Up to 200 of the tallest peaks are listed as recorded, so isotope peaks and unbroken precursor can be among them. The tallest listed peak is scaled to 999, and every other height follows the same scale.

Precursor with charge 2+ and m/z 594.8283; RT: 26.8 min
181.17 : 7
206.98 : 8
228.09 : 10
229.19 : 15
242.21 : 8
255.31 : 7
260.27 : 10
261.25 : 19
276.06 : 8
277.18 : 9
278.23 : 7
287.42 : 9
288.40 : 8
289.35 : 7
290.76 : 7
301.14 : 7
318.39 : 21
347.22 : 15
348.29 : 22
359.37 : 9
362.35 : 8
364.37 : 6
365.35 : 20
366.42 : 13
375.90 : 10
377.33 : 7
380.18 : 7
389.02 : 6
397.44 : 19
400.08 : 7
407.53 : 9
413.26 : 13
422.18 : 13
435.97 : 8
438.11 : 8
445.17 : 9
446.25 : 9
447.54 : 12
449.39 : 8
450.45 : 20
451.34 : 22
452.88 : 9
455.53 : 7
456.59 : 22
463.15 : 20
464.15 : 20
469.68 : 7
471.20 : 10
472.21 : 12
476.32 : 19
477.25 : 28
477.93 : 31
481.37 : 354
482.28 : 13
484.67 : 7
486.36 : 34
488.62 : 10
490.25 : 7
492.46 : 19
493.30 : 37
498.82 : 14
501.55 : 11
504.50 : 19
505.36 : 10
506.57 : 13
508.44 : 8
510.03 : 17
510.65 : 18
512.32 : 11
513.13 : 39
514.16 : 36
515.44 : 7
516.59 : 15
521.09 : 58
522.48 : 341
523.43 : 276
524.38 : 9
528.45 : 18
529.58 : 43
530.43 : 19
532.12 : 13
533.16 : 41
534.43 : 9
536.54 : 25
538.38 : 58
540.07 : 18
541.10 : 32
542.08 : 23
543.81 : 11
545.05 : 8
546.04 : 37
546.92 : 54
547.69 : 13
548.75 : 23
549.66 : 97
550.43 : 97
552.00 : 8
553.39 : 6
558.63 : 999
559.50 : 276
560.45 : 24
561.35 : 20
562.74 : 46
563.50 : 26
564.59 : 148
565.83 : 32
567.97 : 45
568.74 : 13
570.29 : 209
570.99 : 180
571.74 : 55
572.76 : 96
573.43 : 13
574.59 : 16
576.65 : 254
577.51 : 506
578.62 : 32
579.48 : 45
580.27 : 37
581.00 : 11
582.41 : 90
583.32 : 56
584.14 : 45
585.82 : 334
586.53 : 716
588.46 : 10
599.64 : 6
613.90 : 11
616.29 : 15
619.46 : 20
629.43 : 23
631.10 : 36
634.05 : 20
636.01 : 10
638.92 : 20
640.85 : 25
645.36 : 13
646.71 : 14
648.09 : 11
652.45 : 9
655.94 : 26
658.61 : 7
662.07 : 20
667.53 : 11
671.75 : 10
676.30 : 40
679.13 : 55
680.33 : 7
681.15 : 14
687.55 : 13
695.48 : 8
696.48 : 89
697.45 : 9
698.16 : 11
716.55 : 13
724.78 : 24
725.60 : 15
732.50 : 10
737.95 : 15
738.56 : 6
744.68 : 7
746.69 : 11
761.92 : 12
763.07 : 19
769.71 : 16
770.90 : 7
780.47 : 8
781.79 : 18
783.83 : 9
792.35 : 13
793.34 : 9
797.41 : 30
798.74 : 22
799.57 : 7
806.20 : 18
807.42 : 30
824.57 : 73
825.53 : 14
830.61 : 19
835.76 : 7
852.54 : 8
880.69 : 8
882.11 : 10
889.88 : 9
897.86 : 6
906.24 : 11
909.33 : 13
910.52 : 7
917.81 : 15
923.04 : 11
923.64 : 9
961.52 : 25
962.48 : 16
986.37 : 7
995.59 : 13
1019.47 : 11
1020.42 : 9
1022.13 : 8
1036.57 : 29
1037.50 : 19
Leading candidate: LNHQGELMLK[Label:13C(6)] [99%]
PTMs: a heavy SILAC label on K10
Elemental formula: C45[13C]6H87N15O15S
Error: -0.6 ppm
Bonds covered: 5 of 9
Source protein: Microtubule-actin cross-linking factor 1, isoforms 6/7 (Macf1, Q69ZZ9)
Protein positions: 2092-2101
Species: Mus musculus
Measured neutral mass: 1187.642 Da
Identified fragments: b3-NH3 348.29; b3 365.35; y8 2+ 481.37; b5 550.43; parent-H2O 2+ 585.82; y6 696.48; y6 isotope 697.45; y7 824.57; y7 isotope 825.53; y8 961.52; y8 isotope 962.48; b9 1036.57; b9 isotope 1037.50

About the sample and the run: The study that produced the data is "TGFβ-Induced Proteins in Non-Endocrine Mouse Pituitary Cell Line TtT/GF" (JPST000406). The sample analysed here came from Mus musculus. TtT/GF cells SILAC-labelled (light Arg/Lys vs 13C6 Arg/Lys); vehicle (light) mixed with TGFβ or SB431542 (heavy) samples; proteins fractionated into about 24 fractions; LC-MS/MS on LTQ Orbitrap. Conditions of this sample: strain: TtT/GF; material: cultured cells; silac mix: vehicle (light) and SB431542 TGFβ receptor I inhibitor (heavy); fraction: fraction 15. Peptides were produced with trypsin as the protease. Instrument | LTQ Orbitrap. Fragments were measured at unit resolution, so match them within 0.5 m/z.